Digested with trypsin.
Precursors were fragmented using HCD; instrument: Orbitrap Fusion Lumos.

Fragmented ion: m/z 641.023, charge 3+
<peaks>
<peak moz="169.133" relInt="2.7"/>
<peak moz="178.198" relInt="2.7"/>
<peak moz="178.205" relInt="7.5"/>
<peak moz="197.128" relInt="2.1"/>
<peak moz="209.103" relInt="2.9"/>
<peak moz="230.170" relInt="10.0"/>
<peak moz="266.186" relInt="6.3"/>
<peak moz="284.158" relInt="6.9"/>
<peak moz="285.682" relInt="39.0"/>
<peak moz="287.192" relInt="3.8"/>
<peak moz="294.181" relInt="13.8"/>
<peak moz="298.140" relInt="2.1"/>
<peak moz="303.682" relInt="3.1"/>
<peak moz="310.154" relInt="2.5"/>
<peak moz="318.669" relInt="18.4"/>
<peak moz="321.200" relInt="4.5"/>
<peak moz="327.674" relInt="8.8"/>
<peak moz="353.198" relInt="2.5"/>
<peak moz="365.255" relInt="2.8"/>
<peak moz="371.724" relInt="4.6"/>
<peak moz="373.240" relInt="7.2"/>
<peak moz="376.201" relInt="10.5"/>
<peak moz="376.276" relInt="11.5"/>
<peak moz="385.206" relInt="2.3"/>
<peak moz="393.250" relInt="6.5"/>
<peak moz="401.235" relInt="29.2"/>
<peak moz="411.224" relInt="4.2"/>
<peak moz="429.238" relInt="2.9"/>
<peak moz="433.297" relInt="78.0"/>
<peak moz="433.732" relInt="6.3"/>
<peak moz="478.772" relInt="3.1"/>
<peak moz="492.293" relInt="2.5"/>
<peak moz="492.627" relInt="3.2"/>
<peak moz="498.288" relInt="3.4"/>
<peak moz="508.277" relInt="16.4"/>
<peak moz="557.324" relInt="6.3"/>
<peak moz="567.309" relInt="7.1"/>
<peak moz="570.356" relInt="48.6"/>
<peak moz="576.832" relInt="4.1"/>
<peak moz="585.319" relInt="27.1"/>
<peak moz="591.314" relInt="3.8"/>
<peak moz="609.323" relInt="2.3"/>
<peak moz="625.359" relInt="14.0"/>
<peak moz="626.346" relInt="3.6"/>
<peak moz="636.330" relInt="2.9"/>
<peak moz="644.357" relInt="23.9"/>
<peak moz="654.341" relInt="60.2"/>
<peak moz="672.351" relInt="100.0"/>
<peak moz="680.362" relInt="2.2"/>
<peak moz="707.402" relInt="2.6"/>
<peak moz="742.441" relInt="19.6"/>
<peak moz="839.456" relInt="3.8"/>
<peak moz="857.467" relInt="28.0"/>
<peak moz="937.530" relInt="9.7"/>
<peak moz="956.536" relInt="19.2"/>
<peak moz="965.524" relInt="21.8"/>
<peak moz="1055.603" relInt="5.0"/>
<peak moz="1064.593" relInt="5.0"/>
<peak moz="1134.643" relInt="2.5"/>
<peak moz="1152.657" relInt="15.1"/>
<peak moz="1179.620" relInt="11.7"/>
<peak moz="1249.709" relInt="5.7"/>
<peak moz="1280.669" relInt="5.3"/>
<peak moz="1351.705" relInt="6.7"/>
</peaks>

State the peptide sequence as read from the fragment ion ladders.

Precursor at m/z 641.023 and 3+, hence neutral mass 1920.047 Da.

The y-ion series, read from the C-terminus, with a start of 19.018 (water plus a proton):
y1 376.276: +357.258 = K(+229.16)
y2 433.297: +57.021 = G
y3 570.356: +137.059 = H
y5 742.441: +172.085 = a gap, perhaps A + T
y6 857.467: +115.026 = D
y7 956.536: +99.069 = V
y8 1055.603: +99.067 = V
y9 1152.657: +97.054 = P
y10 1249.709: +97.052 = P
From the final y ion to the full peptide (MH+): 671.35 = an unresolved gap

From the N-terminus, the b series, with one proton (1.007) as its origin:
b1 287.192: +286.185 = G with the terminal +229.16
b2 401.235: +114.043 = N
b3 498.288: +97.053 = P
b4 585.319: +87.031 = S
b5 672.351: +87.032 = S
b ion 965.524: +293.173 = a gap, perhaps H + R
b ion 1064.593: +99.069 = V
b ion 1179.620: +115.027 = D
b ion 1280.669: +101.049 = T
b ion 1351.705: +71.036 = A
Last b -> MH+ - H2O (whole peptide): 551.34 = an unresolved gap

The matched sequence, (+229.16)-GNPSSPPVVDTAHGK(+229.16), has a theoretical mass of 1920.047 Da.

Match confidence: 99%
Labelled peaks:
169.133 → int. PV-CO
197.128 → int. PV
209.103 → int. AH
230.170 → cleaved tag
285.682 → y3^2
287.192 → b1
294.181 → int. PPV
321.200 → y4^2
371.724 → y5^2
373.240 → a2
376.276 → y1
393.250 → int. PPVV
401.235 → b2
411.224 → int. PVVD
429.238 → y6^2
433.297 → y2
478.772 → y7^2
498.288 → b3
508.277 → int. PPVVD
557.324 → a4
567.309 → b4-H2O
570.356 → y3
576.832 → y9^2
585.319 → b4
609.323 → int. PPVVDT
625.359 → y10^2
644.357 → a5
654.341 → b5-H2O
672.351 → b5
742.441 → y5
839.456 → y6-H2O
857.467 → y6
937.530 → a8
956.536 → y7
965.524 → b8
1055.603 → y8
1064.593 → b9
1134.643 → y9-H2O
1152.657 → y9
1179.620 → b10
1249.709 → y10
1280.669 → b11
1351.705 → b12